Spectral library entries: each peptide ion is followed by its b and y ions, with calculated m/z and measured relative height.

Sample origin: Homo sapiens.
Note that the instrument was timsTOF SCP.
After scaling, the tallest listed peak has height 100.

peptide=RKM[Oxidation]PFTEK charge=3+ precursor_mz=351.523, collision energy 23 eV
276.155  100 = y2
285.203  81 = b2
377.203  99 = y3
389.207  90 = b6^2
432.239  71 = b3
524.271  51 = y4
621.324  52 = y5

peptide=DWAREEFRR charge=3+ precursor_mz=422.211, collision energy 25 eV
239.648  57 = y3^2
302.114  71 = b2
331.220  32 = y2
373.151  48 = b3
482.260  100 = y7^2
545.757  90 = b8^2
575.299  52 = y8^2
658.294  32 = b5
787.337  35 = b6
934.405  14 = b7

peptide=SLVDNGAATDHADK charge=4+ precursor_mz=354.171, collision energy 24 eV
262.140  52 = y2
333.177  100 = y3
470.236  55 = y4
500.228  92 = y10^2
541.249  67 = b11^2